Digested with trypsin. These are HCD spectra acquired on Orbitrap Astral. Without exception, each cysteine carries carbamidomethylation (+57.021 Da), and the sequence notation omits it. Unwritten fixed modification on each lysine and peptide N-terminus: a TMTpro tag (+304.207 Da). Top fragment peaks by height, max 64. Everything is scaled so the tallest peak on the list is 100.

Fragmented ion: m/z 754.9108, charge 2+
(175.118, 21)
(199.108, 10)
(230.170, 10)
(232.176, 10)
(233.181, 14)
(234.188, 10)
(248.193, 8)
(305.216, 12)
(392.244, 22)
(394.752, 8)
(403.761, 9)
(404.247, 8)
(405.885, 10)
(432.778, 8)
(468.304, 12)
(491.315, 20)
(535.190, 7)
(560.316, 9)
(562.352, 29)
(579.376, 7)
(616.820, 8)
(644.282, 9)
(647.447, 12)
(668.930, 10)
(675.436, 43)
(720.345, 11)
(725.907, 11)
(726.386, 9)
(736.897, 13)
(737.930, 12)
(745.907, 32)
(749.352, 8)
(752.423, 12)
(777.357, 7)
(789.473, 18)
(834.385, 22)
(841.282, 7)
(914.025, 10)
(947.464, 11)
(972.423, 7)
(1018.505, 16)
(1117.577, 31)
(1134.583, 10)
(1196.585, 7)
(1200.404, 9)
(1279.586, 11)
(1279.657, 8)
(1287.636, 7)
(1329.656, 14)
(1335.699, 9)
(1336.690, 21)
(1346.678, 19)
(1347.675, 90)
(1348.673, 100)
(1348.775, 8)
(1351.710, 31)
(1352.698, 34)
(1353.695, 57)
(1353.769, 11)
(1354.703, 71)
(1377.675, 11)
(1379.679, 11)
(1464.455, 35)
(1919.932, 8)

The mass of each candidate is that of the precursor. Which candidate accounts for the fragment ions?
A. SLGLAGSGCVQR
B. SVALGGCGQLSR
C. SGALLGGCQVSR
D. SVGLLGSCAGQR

The answer is B, SVALGGCGQLSR. Matched b and y ions stand at 7 for A, 14 for B, 3 for C and 5 for D.

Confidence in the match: 99%
Peak assignments:
y1: 175.118
tag ion: 305.216
b1: 392.244
b2: 491.315
y5: 560.316
b3: 562.352
b4: 675.436
y6: 720.345
prec-H2O^2+: 745.907
y7: 777.357
b6: 789.473
y8: 834.385
y9: 947.464
y10: 1018.505
y11: 1117.577
b9: 1134.583